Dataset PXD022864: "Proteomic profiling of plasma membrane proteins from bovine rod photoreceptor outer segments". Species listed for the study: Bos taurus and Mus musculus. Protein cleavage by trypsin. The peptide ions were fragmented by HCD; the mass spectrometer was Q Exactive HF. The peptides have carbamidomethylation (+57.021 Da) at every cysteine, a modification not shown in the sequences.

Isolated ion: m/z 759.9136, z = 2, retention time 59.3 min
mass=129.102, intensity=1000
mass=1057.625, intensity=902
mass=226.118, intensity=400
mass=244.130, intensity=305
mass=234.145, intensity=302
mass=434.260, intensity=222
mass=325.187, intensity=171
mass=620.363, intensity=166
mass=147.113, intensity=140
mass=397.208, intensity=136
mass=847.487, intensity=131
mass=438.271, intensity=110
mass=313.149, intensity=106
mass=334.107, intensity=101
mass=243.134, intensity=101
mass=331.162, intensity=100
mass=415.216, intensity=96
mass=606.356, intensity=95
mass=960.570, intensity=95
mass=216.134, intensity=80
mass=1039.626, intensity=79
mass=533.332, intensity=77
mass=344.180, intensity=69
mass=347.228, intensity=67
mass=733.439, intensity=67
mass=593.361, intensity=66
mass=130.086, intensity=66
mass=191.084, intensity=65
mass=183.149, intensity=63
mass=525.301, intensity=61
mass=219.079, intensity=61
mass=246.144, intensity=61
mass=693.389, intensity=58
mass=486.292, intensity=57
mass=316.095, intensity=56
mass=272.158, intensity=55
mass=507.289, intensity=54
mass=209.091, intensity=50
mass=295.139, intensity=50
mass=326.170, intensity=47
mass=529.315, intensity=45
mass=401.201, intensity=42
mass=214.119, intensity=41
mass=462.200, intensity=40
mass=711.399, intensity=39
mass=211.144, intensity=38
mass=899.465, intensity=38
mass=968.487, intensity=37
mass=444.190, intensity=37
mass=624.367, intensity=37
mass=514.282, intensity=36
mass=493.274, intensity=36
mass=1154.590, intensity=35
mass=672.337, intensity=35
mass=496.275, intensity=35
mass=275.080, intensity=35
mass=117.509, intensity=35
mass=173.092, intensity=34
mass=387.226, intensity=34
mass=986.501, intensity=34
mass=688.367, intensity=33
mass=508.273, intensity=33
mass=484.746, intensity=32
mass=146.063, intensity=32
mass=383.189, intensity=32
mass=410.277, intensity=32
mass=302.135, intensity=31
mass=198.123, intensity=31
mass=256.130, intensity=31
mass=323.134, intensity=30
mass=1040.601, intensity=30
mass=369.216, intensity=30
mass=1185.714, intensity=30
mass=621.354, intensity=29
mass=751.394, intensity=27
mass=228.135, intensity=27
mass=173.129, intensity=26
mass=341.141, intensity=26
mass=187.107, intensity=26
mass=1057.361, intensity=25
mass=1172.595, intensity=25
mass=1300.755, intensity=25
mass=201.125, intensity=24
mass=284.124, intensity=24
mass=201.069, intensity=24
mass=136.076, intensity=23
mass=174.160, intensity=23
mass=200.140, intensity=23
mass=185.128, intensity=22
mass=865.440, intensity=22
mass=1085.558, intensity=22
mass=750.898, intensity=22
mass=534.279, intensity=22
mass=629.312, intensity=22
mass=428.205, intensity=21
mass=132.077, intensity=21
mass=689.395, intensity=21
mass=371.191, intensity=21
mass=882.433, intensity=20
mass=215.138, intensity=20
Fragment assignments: 129.10 [y(1)-H2O], 130.09 [y(1)-NH3], 147.11 [y(1)], 173.13 [internal LS-CO], 183.15 [internal PL-CO], 187.11 [internal SV], 191.08 [a(2)], 200.14 [internal LN-CO], 201.07 [b(2)-H2O], 201.13 [internal LS], 211.14 [internal PL], 216.13 [y(2)-H2O], 219.08 [b(2)], 228.14 [internal LN], 234.15 [y(2)], 244.13 [internal DK], 313.15 [internal SDK-H2O], 316.10 [b(3)-H2O], 325.19 [internal PLN], 331.16 [internal SDK], 334.11 [b(3)], 347.23 [y(3)], 387.23 [internal LSVS], 434.26 [y(4)], 438.27 [internal PLNL], 444.19 [b(4)-H2O], 462.20 [b(4)], 484.75 [b(9)-H2O++], 525.30 [internal PLNLS], 529.32 [y(10)++], 533.33 [y(5)], 534.28 [b(10)-H2O++], 593.36 [y(11)++], 620.36 [y(6)], 624.37 [internal PLNLSV], 672.34 [b(6)], 733.44 [y(7)], 750.90 [prec-H2O++], 751.39 [prec-NH3++], 847.49 [y(8)], 882.43 [b(8)-NH3], 899.47 [b(8)], 960.57 [y(9)], 968.49 [b(9)-H2O], 986.50 [b(9)], 1040.60 [y(10)-NH3], 1057.63 [y(10)], 1085.56 [b(10)], 1154.59 [b(11)-H2O], 1172.60 [b(11)], 1185.71 [y(11)], 1300.76 [y(12)]
Proposed sequence: MSDKPLNLSVSLSK
Est. probability: 0.99
Modified residues: none | Formula: C65H115N17O22S | Precursor mass error: +0.2 ppm | Intensity explained: 69% | Bond coverage: 12 of 13 | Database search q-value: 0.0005 | Source protein: S-arrestin (Sag, P20443) | Residues: 199-212 | Species: Mus musculus | Neutral mass: 1517.813 Da